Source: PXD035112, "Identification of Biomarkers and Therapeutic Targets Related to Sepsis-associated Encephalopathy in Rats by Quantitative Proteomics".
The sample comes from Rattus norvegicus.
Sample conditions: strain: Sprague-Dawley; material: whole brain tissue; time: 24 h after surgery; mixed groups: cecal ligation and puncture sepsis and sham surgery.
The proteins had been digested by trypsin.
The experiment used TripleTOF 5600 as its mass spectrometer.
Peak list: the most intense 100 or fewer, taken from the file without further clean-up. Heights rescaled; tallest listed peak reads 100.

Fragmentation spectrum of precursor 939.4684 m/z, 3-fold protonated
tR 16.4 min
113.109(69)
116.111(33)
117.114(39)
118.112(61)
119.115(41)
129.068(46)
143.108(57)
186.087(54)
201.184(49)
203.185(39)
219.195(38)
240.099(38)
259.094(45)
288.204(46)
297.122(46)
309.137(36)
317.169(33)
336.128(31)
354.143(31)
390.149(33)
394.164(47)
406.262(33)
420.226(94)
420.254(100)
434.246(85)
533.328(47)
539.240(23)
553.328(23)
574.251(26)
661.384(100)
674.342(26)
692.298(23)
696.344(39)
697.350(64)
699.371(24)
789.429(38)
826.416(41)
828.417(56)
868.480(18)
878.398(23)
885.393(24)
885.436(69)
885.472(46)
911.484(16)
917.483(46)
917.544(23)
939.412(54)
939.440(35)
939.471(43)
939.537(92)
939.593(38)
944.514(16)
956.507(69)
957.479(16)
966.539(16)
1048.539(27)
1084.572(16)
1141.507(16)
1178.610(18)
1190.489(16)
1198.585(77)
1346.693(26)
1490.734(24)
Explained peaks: 288.20 y2 +LR, 674.34 y5 +QEE, 828.42 y7 +PG, 885.44 y8 +G, 1198.59 y12, 533.33 b2 +(+304.21)-DL, 661.38 b3 +Q, 789.43 b4 +Q, 917.48 b5 +Q, 1048.54 b6 +M, 1490.73 b10, 113.11 reporter, 116.11 reporter, 117.11 reporter, 118.11 reporter, 119.12 reporter
Leading candidate: (+304.21)-DLQQQMEQGQQGGQAGPGQEELR - very strong
Modifications: an iTRAQ 8-plex tag on the N-terminus
Calculated mass: 2815.3462 Da
Mass error: +13.2 ppm
Backbone bonds with an ion: 11 of 22
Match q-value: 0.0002
Precursor neutral mass: 2815.383 Da
Residues the ladder does not order: D1-L2, E7-Q10, G12-A15, P17-G18, Q19-E21, L22-R23